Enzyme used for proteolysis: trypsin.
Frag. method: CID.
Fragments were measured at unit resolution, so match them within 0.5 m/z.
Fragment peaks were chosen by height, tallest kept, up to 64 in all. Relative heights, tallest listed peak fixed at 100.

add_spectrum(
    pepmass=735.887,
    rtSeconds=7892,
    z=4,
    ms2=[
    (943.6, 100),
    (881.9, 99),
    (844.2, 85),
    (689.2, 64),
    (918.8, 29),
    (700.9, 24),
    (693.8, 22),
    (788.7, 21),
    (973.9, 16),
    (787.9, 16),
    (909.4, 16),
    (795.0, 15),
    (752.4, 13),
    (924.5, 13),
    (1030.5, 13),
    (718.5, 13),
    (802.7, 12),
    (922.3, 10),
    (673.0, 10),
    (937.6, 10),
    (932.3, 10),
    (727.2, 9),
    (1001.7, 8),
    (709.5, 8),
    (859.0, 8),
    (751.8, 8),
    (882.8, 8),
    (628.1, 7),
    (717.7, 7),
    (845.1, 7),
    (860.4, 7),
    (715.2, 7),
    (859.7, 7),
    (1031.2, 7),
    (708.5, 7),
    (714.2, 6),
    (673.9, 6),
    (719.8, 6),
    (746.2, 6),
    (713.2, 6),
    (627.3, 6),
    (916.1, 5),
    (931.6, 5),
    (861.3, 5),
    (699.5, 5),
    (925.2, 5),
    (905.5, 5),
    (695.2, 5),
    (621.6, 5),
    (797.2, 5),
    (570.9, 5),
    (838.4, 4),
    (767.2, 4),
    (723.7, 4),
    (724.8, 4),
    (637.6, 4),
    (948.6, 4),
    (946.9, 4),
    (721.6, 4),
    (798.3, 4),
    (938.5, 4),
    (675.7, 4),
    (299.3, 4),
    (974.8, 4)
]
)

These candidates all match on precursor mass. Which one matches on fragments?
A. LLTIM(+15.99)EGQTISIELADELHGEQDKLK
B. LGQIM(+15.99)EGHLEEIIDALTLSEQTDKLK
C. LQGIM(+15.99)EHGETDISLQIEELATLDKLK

Choice B (LGQIM(+15.99)EGHLEEIIDALTLSEQTDKLK).

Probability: 0.99
Labelled peaks: 299.3 = b3, 787.9 = y14^2, 795.0 = y21^3, 844.2 = y22^3 or y15^2, 881.9 = y23^3, 909.4 = y16^2, 924.5 = y24^3, 932.3 = b25^3 or b17-17^2, 943.6 = y25^3, 948.6 = y8, 973.9 = y17^2, 1030.5 = y18^2